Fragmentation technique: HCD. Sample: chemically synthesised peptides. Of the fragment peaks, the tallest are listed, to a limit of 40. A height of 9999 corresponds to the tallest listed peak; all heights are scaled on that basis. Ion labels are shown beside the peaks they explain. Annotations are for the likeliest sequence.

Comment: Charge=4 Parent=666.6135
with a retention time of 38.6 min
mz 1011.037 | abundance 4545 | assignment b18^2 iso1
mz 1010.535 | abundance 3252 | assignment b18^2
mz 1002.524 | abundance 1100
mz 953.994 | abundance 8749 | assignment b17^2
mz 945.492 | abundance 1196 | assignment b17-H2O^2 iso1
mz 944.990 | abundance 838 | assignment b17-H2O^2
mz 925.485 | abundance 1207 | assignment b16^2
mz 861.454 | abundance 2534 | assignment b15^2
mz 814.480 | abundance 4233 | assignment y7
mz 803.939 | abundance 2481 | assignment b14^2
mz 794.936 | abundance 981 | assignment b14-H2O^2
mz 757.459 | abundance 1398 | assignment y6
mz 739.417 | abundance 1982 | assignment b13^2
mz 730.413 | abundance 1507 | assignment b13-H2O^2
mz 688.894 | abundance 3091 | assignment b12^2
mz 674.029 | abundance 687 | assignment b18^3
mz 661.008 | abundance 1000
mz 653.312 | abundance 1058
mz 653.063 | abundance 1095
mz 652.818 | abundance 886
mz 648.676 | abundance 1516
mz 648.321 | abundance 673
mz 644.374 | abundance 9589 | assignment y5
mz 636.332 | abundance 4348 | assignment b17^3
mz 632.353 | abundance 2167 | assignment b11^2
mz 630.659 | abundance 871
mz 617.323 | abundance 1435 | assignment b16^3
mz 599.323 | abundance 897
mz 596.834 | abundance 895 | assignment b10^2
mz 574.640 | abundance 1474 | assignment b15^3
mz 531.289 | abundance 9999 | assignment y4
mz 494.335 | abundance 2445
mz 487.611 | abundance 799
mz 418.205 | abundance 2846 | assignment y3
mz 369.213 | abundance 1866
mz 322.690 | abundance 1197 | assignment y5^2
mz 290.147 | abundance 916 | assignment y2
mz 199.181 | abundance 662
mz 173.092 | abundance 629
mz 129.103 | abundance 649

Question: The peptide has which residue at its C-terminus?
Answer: R, that is, arginine.

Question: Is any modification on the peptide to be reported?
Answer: None.

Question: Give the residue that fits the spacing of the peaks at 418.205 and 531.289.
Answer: Delta = 113.084; match: leucine or isoleucine (L/I) (residue mass 113.084).

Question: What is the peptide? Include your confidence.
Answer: LRHLTTGHYLALTEDQGLILQDR [0.99]

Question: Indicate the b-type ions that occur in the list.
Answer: b10, b11, b12, b13, b14, b15, b16, b17 and b18.